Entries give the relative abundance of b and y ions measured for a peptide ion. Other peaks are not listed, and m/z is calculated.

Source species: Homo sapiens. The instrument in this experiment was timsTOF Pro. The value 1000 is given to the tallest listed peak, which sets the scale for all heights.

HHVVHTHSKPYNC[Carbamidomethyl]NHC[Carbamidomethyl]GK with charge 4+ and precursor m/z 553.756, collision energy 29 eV
{204.134, 660} [y2]
{237.135, 277} [b4++]
{275.125, 553} [b2]
{364.165, 426} [y3]
{374.194, 415} [b3]
{445.174, 660} [y7++]
{473.262, 1000} [b4]
{501.224, 309} [y4]
{532.281, 851} [b9++]
{575.232, 617} [y9++]
{610.321, 351} [b5]
{682.795, 245} [y11++]
{711.369, 851} [b6]
{775.297, 489} [y6]
{889.340, 585} [y7]
{1063.554, 255} [b9]
{1149.456, 585} [y9]

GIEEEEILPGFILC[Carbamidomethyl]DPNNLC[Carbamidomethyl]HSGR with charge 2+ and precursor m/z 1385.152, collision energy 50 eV
{319.172, 507} [y3]
{558.241, 693} [b5]
{687.283, 1000} [b6]
{800.367, 493} [b7]
{843.389, 360} [y7]
{913.451, 827} [b8]
{1054.485, 707} [y9]
{1329.542, 360} [y11]

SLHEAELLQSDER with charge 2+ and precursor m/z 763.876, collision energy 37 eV
{201.123, 1000} [b2]
{304.162, 403} [y2]
{338.182, 520} [b3]
{467.225, 783} [b4]
{506.221, 457} [y4]
{538.262, 457} [b5]
{634.279, 442} [y5]
{667.305, 442} [b6]
{747.363, 426} [y6]
{780.389, 264} [b7]
{860.447, 706} [y7]
{893.473, 349} [b8]
{989.490, 171} [y8]
{1021.531, 233} [b9]
{1060.527, 186} [y9]
{1189.570, 202} [y10]
{1326.628, 209} [y11]

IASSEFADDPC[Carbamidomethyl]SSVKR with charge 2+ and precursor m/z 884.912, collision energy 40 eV
{489.314, 411} [y4]
{635.304, 442} [b6]
{706.341, 1000} [b7]
{736.377, 716} [y6]
{821.368, 263} [b8]
{833.430, 705} [y7]
{936.395, 526} [b9]
{948.457, 842} [y8]
{1063.484, 232} [y9]
{1134.521, 253} [y10]
{1281.589, 263} [y11]